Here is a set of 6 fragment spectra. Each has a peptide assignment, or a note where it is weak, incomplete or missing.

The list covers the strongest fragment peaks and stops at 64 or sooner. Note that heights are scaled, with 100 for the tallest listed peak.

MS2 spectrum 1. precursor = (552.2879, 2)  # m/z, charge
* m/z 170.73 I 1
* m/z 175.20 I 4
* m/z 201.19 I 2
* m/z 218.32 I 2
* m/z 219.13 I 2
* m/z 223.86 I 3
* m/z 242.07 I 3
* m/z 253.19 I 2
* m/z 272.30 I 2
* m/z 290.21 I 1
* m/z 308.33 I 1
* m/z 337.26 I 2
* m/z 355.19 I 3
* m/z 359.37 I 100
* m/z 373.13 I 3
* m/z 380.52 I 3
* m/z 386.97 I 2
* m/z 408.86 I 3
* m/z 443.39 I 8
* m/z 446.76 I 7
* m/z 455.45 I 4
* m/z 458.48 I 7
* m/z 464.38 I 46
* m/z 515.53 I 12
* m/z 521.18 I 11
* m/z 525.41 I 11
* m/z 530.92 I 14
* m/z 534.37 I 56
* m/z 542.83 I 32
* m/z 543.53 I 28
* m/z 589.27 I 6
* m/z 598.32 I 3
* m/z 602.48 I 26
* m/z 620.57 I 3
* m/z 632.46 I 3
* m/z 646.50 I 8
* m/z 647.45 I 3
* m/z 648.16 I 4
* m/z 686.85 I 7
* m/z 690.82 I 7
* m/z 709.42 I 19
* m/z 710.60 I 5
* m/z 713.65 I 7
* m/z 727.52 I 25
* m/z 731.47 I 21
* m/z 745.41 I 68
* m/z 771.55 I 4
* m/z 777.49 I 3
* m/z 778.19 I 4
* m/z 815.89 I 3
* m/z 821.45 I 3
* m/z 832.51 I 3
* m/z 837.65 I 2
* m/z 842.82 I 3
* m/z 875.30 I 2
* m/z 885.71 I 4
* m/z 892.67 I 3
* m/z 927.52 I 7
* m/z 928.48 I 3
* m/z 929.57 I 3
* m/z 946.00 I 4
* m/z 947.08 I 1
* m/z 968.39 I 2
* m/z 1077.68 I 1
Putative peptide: ASTLESGVPSR [probable, 90%]
Formula: C45H78N14O18 | Cleavages seen: 6 of 10
Marked peaks:
y1: 175.20
b4-H2O: 355.19
y3: 359.37
y4: 458.48
y9-H2O++: 464.38
y5: 515.53
p-H2O++: 542.83
b6: 589.27
y6: 602.48
b7: 646.50
b7 iso1: 647.45
y7-H2O: 713.65
b8-H2O: 727.52
y7: 731.47
b8: 745.41
y9-H2O: 927.52
y9-H2O iso1: 928.48
b10: 929.57

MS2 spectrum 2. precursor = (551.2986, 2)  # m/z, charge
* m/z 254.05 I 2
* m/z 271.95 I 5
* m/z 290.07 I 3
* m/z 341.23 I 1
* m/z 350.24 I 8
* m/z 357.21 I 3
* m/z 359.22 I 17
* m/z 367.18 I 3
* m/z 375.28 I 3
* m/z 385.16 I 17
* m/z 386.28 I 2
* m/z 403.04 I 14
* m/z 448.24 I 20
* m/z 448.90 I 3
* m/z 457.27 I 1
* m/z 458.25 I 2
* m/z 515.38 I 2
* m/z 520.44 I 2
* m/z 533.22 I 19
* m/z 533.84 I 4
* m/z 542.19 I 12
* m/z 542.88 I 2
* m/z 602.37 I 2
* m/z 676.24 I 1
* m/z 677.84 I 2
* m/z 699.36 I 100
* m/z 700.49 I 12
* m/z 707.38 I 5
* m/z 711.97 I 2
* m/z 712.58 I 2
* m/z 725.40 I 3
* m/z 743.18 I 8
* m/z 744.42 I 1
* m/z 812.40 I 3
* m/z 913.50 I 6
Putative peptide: unidentified

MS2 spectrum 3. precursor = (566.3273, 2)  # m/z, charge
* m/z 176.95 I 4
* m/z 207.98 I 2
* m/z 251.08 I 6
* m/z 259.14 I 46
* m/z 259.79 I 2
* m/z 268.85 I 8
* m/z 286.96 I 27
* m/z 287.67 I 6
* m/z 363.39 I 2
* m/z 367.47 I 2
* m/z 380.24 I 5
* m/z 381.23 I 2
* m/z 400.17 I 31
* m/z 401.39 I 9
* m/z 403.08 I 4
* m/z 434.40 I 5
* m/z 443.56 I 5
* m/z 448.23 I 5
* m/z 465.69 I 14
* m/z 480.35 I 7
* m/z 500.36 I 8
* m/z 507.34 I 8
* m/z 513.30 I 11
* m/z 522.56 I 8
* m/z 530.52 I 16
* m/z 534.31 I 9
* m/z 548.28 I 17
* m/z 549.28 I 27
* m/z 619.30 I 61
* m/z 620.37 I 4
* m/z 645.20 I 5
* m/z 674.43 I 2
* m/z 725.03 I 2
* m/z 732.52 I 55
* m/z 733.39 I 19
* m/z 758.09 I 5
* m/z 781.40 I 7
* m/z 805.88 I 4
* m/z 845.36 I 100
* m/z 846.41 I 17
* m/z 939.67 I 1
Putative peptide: [Delta:H(2)C(2)]-FLILPDM[Oxidation]LK [likely, 80%]
Marked peaks:
a2: 259.14
b2: 286.96
b3: 400.17
b4: 513.30
y5: 619.30
y5 iso1: 620.37
y6: 732.52
y6 iso1: 733.39
y7: 845.36
y7 iso1: 846.41

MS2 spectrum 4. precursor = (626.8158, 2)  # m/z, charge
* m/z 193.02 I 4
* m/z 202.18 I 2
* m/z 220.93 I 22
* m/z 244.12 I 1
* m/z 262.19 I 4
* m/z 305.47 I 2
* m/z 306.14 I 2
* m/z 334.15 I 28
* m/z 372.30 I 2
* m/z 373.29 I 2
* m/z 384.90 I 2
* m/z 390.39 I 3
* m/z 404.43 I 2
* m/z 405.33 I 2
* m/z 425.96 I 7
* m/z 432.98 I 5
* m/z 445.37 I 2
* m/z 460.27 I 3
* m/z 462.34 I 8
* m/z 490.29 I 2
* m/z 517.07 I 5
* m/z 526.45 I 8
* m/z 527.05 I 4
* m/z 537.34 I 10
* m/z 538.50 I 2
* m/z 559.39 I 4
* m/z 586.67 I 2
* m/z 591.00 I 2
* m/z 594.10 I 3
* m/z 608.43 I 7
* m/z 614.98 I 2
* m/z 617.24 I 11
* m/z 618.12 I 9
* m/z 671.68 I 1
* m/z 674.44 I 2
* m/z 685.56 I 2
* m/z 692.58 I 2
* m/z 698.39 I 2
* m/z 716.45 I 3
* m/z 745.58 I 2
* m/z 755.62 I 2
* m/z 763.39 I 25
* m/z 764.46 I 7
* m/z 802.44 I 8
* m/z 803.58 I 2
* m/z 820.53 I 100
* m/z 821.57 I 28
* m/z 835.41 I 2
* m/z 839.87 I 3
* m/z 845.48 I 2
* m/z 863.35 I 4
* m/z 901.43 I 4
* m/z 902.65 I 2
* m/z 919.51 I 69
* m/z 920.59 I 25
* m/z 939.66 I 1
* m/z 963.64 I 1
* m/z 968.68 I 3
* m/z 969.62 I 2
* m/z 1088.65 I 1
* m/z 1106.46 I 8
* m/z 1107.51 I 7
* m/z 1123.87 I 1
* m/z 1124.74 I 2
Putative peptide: M[Dioxidation]GIVGPEFKDK [probable, 90%]
Formula: C55H89N13O18S | Cleavages seen: 8 of 10 | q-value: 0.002
Marked peaks:
a2: 193.02
b2: 220.93
y2: 262.19
a3: 306.14
b3: 334.15
y8++: 460.27
b5: 490.29
y4: 537.34
y4 iso1: 538.50
b7: 716.45
y6: 763.39
y6 iso1: 764.46
y7-H2O: 802.44
y7-H2O iso1: 803.58
y7: 820.53
y7 iso1: 821.57
b8-H2O: 845.48
b8: 863.35
y8-H2O: 901.43
y8: 919.51
y8 iso1: 920.59
b10: 1106.46

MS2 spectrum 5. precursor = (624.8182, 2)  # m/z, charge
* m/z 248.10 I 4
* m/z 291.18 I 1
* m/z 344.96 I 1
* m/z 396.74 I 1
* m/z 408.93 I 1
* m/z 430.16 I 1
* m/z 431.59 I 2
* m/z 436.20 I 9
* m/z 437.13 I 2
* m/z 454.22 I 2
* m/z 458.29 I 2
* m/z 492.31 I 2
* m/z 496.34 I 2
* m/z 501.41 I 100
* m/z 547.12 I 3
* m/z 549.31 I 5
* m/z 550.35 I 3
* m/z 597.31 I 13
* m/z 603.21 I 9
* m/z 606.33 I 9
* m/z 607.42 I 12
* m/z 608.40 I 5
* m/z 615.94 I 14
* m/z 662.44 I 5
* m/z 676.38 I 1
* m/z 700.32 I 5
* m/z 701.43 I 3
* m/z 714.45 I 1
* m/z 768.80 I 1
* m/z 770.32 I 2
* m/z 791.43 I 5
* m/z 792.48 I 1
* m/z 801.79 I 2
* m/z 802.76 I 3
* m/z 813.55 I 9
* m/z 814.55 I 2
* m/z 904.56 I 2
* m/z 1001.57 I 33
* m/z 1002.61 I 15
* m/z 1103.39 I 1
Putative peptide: GW[Trp->Kynurenin]PLELLC[Carbamidomethyl]EK [possible, 60%] / GW[Trp->Kynurenin]PLELIC[Carbamidomethyl]EK [unlikely, 30%]
The I/L forms fit the peaks equally well.
Marked peaks for the leading candidate:
b2: 248.10
y3: 436.20
y3 iso1: 437.13
b4: 458.29
y8-H2O++: 492.31
y8++: 501.41
y4: 549.31
p-H2O++: 615.94
y5: 662.44
b6: 700.32
b6 iso1: 701.43
y6: 791.43
y6 iso1: 792.48
b7: 813.55
b7 iso1: 814.55
y8: 1001.57
y8 iso1: 1002.61

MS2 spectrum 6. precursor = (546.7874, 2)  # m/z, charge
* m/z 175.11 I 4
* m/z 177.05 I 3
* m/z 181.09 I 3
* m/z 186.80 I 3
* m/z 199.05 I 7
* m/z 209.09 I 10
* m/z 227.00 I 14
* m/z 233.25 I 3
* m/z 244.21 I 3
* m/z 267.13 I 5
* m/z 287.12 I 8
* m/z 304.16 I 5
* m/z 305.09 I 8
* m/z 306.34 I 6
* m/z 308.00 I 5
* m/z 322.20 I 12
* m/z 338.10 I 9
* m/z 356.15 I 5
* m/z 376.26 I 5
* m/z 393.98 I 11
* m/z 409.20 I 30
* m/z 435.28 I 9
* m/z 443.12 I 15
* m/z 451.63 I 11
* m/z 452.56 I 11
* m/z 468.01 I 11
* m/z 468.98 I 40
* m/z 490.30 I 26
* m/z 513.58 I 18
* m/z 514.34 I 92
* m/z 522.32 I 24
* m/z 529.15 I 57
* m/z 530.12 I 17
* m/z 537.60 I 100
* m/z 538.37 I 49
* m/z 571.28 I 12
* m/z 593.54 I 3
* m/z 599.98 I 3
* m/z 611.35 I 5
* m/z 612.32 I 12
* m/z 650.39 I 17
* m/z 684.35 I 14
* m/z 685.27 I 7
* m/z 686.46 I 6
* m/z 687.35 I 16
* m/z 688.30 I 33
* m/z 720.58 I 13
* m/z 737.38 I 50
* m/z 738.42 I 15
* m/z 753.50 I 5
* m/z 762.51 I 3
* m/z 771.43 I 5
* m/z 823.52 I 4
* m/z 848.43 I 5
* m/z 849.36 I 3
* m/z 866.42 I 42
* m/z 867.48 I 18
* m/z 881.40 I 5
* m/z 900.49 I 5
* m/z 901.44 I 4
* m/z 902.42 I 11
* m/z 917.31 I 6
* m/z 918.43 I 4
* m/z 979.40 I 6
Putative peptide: unassigned

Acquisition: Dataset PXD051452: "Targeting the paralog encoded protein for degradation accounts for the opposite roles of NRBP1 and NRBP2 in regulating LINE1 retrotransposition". Sample from Homo sapiens. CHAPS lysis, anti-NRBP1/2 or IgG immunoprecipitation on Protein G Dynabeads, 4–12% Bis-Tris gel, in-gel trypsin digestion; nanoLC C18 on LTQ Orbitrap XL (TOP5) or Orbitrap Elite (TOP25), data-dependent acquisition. For digestion, trypsin was used. Fragment masses are of low resolution, good to about 0.5 m/z.